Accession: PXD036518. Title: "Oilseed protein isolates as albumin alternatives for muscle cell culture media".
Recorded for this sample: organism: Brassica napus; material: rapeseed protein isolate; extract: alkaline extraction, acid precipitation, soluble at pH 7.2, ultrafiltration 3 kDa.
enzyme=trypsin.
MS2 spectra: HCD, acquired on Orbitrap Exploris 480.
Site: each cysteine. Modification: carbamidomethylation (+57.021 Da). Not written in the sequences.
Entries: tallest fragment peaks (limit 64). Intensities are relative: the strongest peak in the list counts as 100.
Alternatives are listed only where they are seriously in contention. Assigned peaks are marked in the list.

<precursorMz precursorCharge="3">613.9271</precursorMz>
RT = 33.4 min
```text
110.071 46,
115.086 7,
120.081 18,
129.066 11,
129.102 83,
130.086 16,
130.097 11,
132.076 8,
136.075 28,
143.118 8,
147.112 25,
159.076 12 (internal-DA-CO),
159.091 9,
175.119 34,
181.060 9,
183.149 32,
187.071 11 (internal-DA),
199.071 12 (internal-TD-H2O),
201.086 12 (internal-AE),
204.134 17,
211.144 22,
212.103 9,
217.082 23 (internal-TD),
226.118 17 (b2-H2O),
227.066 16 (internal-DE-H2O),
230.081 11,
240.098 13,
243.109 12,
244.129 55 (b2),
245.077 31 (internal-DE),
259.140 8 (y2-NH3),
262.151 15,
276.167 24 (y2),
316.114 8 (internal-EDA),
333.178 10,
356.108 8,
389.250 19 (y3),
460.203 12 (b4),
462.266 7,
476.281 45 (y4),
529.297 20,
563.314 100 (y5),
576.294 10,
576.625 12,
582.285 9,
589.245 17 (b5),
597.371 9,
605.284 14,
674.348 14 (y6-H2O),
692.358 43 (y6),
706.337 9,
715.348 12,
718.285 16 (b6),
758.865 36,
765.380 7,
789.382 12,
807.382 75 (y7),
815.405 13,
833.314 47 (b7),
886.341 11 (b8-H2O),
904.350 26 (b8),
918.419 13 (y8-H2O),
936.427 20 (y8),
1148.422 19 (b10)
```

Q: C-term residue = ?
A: Residue: threonine (T).

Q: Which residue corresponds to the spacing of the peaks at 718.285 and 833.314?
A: A residue mass of 115.027, that of aspartate (D), matches the observed gap of 115.029.

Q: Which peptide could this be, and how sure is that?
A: {"DKTDEEDAEDESSIRT": 0.99}

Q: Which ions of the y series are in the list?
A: y2, y3, y4, y5, y6, y7 and y8.